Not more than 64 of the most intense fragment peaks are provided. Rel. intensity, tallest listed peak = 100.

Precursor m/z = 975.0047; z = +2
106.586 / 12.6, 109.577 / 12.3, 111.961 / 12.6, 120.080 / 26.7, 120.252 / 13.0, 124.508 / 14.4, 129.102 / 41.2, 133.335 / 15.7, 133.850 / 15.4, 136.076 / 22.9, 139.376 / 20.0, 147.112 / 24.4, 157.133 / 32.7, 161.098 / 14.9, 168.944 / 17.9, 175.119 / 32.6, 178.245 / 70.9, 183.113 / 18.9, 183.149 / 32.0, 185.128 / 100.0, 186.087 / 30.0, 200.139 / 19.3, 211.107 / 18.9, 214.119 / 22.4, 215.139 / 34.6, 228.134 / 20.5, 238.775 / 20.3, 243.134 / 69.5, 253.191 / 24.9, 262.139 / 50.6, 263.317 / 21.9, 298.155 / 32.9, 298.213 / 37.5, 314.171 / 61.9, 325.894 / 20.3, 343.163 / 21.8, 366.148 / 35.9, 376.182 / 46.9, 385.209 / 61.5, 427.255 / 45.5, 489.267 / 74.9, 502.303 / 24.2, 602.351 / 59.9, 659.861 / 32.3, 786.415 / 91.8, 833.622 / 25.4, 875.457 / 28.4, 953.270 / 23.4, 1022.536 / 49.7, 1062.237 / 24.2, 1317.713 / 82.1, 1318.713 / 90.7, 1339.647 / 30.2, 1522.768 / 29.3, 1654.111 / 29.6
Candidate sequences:
1) AIIEALDNSFAW(+15.99)LLNDK 75%
2) none of these 25%
Neutral mass: 1947.995 Da
Labelled peaks:
106.586 / 12.6 none, 109.577 / 12.3 none, 111.961 / 12.6 none, 120.080 / 26.7 immonium F, 120.252 / 13.0 none, 124.508 / 14.4 none, 129.102 / 41.2 y1-18, 133.335 / 15.7 none, 133.850 / 15.4 none, 136.076 / 22.9 none, 139.376 / 20.0 none, 147.112 / 24.4 y1, 157.133 / 32.7 a2, 161.098 / 14.9 none, 168.944 / 17.9 none, 175.119 / 32.6 none, 178.245 / 70.9 none, 183.113 / 18.9 none, 183.149 / 32.0 none, 185.128 / 100.0 b2, 186.087 / 30.0 none, 200.139 / 19.3 none, 211.107 / 18.9 none, 214.119 / 22.4 none, 215.139 / 34.6 none, 228.134 / 20.5 none, 238.775 / 20.3 none, 243.134 / 69.5 none, 253.191 / 24.9 none, 262.139 / 50.6 y2, 263.317 / 21.9 none, 298.155 / 32.9 none, 298.213 / 37.5 b3, 314.171 / 61.9 int. IEA, 325.894 / 20.3 none, 343.163 / 21.8 int. LDN, 366.148 / 35.9 none, 376.182 / 46.9 y3, 385.209 / 61.5 none, 427.255 / 45.5 b4, 489.267 / 74.9 y4, 502.303 / 24.2 none, 602.351 / 59.9 y5, 659.861 / 32.3 none, 786.415 / 91.8 y6-18, 833.622 / 25.4 none, 875.457 / 28.4 y7, 953.270 / 23.4 none, 1022.536 / 49.7 y8, 1062.237 / 24.2 none, 1317.713 / 82.1 none, 1318.713 / 90.7 none, 1339.647 / 30.2 none, 1522.768 / 29.3 none, 1654.111 / 29.6 none

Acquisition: The material is from Prevotella intermedia ATCC 25611 = DSM 20706. The sample: strain: ATCC 25611; medium: brain-heart infusion and tryptic soy broth with hemin, vitamin K and cysteine; time: 24 h growth. Peptides were generated by digestion with trypsin. Acquisition was done on Orbitrap Fusion Lumos.